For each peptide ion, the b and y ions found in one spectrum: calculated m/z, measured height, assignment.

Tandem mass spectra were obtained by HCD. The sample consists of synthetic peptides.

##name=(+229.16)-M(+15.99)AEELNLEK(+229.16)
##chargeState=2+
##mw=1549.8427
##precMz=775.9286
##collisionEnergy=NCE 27
#1 376.276 ... 100 = y1
#2 377.206 ... 54 = b1
#3 505.318 ... 39 = y2
#4 732.445 ... 36 = y4
#5 845.529 ... 29 = y5
#6 1174.652 ... 29 = y8
#7 706.328 ... 27 = b4
#8 974.572 ... 24 = y6
#9 577.285 ... 21 = b3
#10 618.402 ... 21 = y3
#11 819.412 ... 17 = b5
#12 1175.582 ... 16 = b8
#13 448.243 ... 15 = b2
#14 1103.615 ... 13 = y7
#15 933.455 ... 11 = b6
#16 1046.539 ... 9 = b7
END

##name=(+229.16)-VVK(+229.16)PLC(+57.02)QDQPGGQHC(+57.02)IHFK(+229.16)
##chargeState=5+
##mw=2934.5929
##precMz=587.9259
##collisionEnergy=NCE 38
#1 393.286 ... 100 = b3++
#2 498.355 ... 61 = b5++
#3 376.276 ... 34 = y1
#4 523.344 ... 33 = y2
#5 660.403 ... 23 = y3
#6 578.370 ... 18 = b6++
#7 699.913 ... 17 = b8++
#8 329.239 ... 15 = b1
#9 705.369 ... 12 = y10++
#10 428.307 ... 11 = b2
#11 535.792 ... 9 = y6++
#12 656.843 ... 9 = y9++
#13 773.487 ... 8 = y4
#14 330.705 ... 7 = y3++
#15 441.812 ... 6 = b4++
#16 933.518 ... 6 = y5
#17 467.263 ... 4 = y5++
#18 642.399 ... 4 = b7++
#19 470.582 ... 2 = y10+++
#20 763.942 ... 2 = b9++
#21 785.565 ... 2 = b3
#22 1070.577 ... 2 = y6
END

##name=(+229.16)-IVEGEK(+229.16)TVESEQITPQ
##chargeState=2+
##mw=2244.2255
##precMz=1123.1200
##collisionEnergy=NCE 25
#1 1001.559 ... 100 = b14++
#2 951.035 ... 39 = b13++
#3 244.129 ... 23 = y2
#4 894.493 ... 15 = b12++
#5 345.177 ... 8 = y3
#6 830.464 ... 4 = b11++
#7 722.427 ... 3 = b9++
#8 343.254 ... 2 = b1
#9 571.365 ... 2 = b3
#10 1901.063 ... 2 = b13
#11 147.076 ... 1 = y1
#12 442.323 ... 1 = b2
#13 586.320 ... 1 = y5
#14 1050.085 ... 1 = b15++
#15 1443.846 ... 1 = b9
#16 1659.921 ... 1 = b11
END

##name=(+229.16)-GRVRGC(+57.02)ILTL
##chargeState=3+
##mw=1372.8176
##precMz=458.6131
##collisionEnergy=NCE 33
#1 571.345 ... 100 = b8++
#2 514.803 ... 95 = b7++
#3 233.150 ... 62 = y2
#4 132.102 ... 50 = y1
#5 621.869 ... 35 = b9++
#6 378.246 ... 6 = b5++
#7 349.735 ... 5 = b4++
#8 222.150 ... 3 = b2++
END

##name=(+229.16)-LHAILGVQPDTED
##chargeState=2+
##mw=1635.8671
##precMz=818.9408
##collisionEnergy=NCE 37
#1 551.350 ... 100 = b3
#2 664.434 ... 67 = b4
#3 834.540 ... 56 = b6
#4 480.313 ... 45 = b2
#5 417.774 ... 36 = b6++
#6 777.518 ... 33 = b5
#7 576.215 ... 29 = y5
#8 933.608 ... 28 = b7
#9 343.254 ... 22 = b1
#10 1061.667 ... 18 = b8
#11 364.135 ... 9 = y3
#12 263.087 ... 5 = y2
#13 134.045 ... 2 = y1
#14 467.308 ... 2 = b7++
#15 479.162 ... 2 = y4
#16 531.337 ... 2 = b8++
END

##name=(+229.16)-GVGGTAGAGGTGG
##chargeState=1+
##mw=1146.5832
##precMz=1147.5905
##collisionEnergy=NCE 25
#1 800.446 ... 100 = b8
#2 672.388 ... 91 = b6
#3 1015.537 ... 64 = b11
#4 601.351 ... 55 = b5
#5 857.468 ... 49 = b9
#6 729.409 ... 46 = b7
#7 386.260 ... 43 = b2
#8 914.489 ... 43 = b10
#9 1072.558 ... 30 = b12
#10 443.282 ... 21 = b3
#11 762.338 ... 19 = y11
#12 500.303 ... 17 = b4
#13 861.406 ... 11 = y12
#14 287.192 ... 9 = b1
#15 476.210 ... 6 = y7
#16 547.247 ... 5 = y8
#17 705.316 ... 4 = y10
#18 648.295 ... 3 = y9
END

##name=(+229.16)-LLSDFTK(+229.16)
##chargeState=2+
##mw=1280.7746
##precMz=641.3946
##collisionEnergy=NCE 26
#1 658.397 ... 100 = b4
#2 624.392 ... 99 = y3
#3 939.535 ... 63 = y6
#4 343.254 ... 62 = b1
#5 826.451 ... 53 = y5
#6 456.338 ... 47 = b2
#7 376.276 ... 21 = y1
#8 739.419 ... 16 = y4
#9 543.370 ... 14 = b3
#10 477.323 ... 13 = y2
#11 805.466 ... 10 = b5
#12 906.513 ... 10 = b6
END

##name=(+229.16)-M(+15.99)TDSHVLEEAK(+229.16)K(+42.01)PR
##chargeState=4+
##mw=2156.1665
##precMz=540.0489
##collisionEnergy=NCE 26
#1 522.305 ... 100 = y11+++
#2 621.374 ... 70 = y8++
#3 409.189 ... 58 = b5++
#4 670.909 ... 34 = y9++
#5 458.723 ... 33 = b6++
#6 593.280 ... 26 = b3
#7 564.832 ... 24 = y7++
#8 493.294 ... 11 = y10+++
#9 500.311 ... 10 = y6++
#10 435.790 ... 7 = y5++
#11 515.265 ... 6 = b7++
#12 680.312 ... 6 = b4
#13 579.787 ... 3 = b8++
#14 817.371 ... 2 = b5
#15 272.172 ... 1 = y2
#16 572.639 ... 1 = b11+++
#17 629.341 ... 1 = b12+++
#18 644.308 ... 1 = b9++
END

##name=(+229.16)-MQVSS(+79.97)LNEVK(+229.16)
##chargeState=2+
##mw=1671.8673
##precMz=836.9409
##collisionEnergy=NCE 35
#1 376.276 ... 100 = y1
#2 489.269 ... 62 = b2
#3 361.211 ... 38 = b1
#4 588.338 ... 33 = b3
#5 475.344 ... 32 = y2
#6 604.387 ... 13 = y3
#7 718.430 ... 13 = y4
#8 675.370 ... 11 = b4
#9 831.514 ... 9 = y5
END

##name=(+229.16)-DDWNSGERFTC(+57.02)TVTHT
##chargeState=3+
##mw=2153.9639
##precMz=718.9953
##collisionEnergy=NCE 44
#1 460.224 ... 100 = b2
#2 345.197 ... 42 = b1
#3 257.124 ... 37 = y2
#4 646.303 ... 20 = b3
#5 760.346 ... 20 = b4
#6 595.275 ... 12 = b8++
#7 799.349 ... 8 = b11++
#8 1033.442 ... 8 = b7
#9 719.333 ... 7 = b10++
#10 847.378 ... 6 = b5
#11 849.873 ... 6 = b12++
#12 904.400 ... 6 = b6
#13 358.172 ... 5 = y3
#14 654.804 ... 5 = y11++
#15 819.367 ... 4 = y7
#16 668.810 ... 3 = b9++
#17 848.381 ... 3 = y14++
#18 120.066 ... 2 = y1
#19 899.407 ... 2 = b13++
END

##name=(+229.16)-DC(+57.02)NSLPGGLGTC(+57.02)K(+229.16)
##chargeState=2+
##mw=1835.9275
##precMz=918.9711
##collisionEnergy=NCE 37
#1 1018.555 ... 100 = y8
#2 706.303 ... 89 = b4
#3 819.387 ... 50 = b5
#4 619.271 ... 38 = b3
#5 694.376 ... 32 = y4
#6 345.197 ... 30 = b1
#7 536.306 ... 24 = y2
#8 376.276 ... 23 = y1
#9 864.481 ... 17 = y6
#10 505.228 ... 16 = b2
#11 921.503 ... 16 = y7
#12 637.354 ... 12 = y3
#13 807.460 ... 10 = y5
#14 1030.483 ... 9 = b8
#15 1131.639 ... 6 = y9
#16 973.461 ... 5 = b7
#17 1143.567 ... 5 = b9
#18 1218.671 ... 4 = y10
#19 916.440 ... 3 = b6
#20 509.781 ... 2 = y8++
#21 1492.745 ... 2 = y12
#22 1301.636 ... 1 = b11
#23 1332.714 ... 1 = y11
END

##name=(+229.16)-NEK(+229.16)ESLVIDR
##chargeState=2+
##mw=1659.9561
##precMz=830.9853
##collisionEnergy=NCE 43
#1 175.119 ... 100 = y1
#2 344.213 ... 29 = b1
#3 473.256 ... 29 = b2
#4 523.798 ... 16 = b5++
#5 290.146 ... 10 = y2
#6 702.414 ... 10 = y6
#7 959.556 ... 9 = b4
#8 403.230 ... 6 = y3
#9 502.298 ... 6 = y4
#10 615.382 ... 4 = y5
#11 830.514 ... 4 = b3
#12 831.457 ... 4 = y7
#13 1046.588 ... 4 = b5
#14 580.340 ... 3 = b6++
#15 1486.852 ... 2 = b9
#16 629.874 ... 1 = b7++
#17 1159.672 ... 1 = b6
#18 1188.715 ... 1 = y8
END

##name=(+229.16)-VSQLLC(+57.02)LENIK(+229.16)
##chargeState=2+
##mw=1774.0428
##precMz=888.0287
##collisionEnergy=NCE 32
#1 544.329 ... 100 = b3
#2 376.276 ... 8 = y1
#3 329.239 ... 7 = b1
#4 603.403 ... 5 = y3
#5 657.413 ... 5 = b4
#6 770.497 ... 5 = b5
#7 1005.560 ... 5 = y6
#8 1446.819 ... 5 = y10
#9 732.445 ... 3 = y4
#10 845.529 ... 3 = y5
#11 930.528 ... 3 = b6
#12 1118.644 ... 3 = y7
#13 1172.655 ... 3 = b8
#14 1231.728 ... 3 = y8
#15 416.271 ... 2 = b2
#16 489.360 ... 2 = y2
#17 1043.612 ... 2 = b7
#18 1286.698 ... 2 = b9
#19 1399.782 ... 2 = b10
END

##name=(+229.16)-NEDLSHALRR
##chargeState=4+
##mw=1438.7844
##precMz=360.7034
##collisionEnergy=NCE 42
#1 344.213 ... 100 = b1
#2 175.119 ... 94 = y1
#3 588.283 ... 48 = b3
#4 473.256 ... 46 = b2
#5 370.220 ... 37 = y6++
#6 326.704 ... 27 = y5++
#7 258.174 ... 16 = y4++
#8 515.341 ... 11 = y4
#9 218.138 ... 10 = y5+++
#10 426.762 ... 8 = y7++
#11 444.304 ... 4 = y3
#12 222.656 ... 2 = y3++
#13 323.186 ... 2 = y8+++
#14 331.220 ... 2 = y2
#15 484.275 ... 2 = y8++
END